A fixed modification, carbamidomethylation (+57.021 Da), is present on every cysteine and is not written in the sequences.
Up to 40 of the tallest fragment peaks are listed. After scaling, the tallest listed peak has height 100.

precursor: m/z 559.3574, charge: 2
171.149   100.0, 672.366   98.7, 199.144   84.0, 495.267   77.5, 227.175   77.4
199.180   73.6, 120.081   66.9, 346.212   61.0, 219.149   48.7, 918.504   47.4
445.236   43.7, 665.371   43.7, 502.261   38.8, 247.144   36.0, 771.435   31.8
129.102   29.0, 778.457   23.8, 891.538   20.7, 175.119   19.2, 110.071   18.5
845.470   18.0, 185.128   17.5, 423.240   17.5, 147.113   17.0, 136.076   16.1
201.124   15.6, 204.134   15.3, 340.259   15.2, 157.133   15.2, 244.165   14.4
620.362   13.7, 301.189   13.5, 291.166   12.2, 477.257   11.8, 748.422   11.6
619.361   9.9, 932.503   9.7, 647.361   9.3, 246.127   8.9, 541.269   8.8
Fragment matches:
ion	m/z
y1 +K	147.113
y2 +G	204.134
y5 +PGH	495.267
y7 +GL	665.371
y8 +I	778.457
y9 +L	891.538
b2 +IL	227.175
b3 +L	340.259
y1-H2O	129.102
a2	199.180
imm(H)	110.071
Peptide call: ILLIGLPGHGK
Certainty: 0.50
Other candidates: ILLLGLPGHGK [0.50]
Mass alone cannot separate the I and L versions.
Precursor neutral mass: 1116.700 Da

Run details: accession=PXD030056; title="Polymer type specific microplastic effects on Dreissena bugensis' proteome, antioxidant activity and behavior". The analysed material came from Dreissena rostriformis bugensis. Sample details: material: digestive gland. For digestion, trypsin was used. The mass spectrometer used for acquisition was Q Exactive HF-X.